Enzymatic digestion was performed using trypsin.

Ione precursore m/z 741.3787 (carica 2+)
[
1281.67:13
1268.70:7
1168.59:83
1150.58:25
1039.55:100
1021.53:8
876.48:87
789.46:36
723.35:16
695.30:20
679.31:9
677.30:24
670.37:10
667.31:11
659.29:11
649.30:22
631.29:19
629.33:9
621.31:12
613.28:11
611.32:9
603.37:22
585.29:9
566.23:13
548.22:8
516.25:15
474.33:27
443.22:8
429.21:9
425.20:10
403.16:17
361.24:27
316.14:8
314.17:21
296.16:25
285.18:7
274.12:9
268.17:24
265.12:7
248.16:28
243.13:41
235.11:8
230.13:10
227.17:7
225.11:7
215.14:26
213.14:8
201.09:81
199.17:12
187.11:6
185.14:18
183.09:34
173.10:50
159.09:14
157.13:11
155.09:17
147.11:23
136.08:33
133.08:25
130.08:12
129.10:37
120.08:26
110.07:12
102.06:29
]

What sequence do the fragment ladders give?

The precursor appears at m/z 741.3787 with charge 2+; its neutral mass is 1480.743 Da.

y ladder, read from the C-terminal end, beginning with water plus a proton (19.018):
y1 147.11: +128.09 = K
y2 248.16: +101.05 = T
y3 361.24: +113.08 = L/I
y4 474.33: +113.09 = L/I
y5 603.37: +129.04 = E
y6 789.46: +186.09 = W
y7 876.48: +87.02 = S
y8 1039.55: +163.07 = Y
y9 1168.59: +129.04 = E
y10 1281.67: +113.08 = L/I
What remains between the final y ion and the whole peptide (MH+)? 200.08 = a gap that fits A + E, or C + P (order open)

b ions read from the N-terminal end; the starting point is a proton (1.007):
b2 201.09: +200.08 = a gap that fits A + E (order open)
b3 314.17: +113.08 = L/I
b4 443.22: +129.05 = E

Sequence with mass gaps: (200.08 Da)LEYSWELLTK. Any L could be I.

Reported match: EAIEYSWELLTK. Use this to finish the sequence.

200.08: EA, 200.080 by calculation
Peptide mass: 1480.745 Da (calculated).

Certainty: 0.99
Fragment ions:
ion	m/z
a1+	102.06
y1-H2O+	129.10
imm Y	136.08
y1+	147.11
b2+	201.09
internal-LT	215.14
internal-IE	243.13
y2+	248.16
internal-SW	274.12
b3-H2O+	296.16
b3+	314.17
y3+	361.24
internal-SWE	403.16
b4-H2O+	425.20
internal-WEL	429.21
b4+	443.22
y4+	474.33
internal-SWEL	516.25
y5+	603.37
y6+	789.46
y7+	876.48
y8-H2O+	1021.53
y8+	1039.55
y9-H2O+	1150.58
y9+	1168.59
y10+	1281.67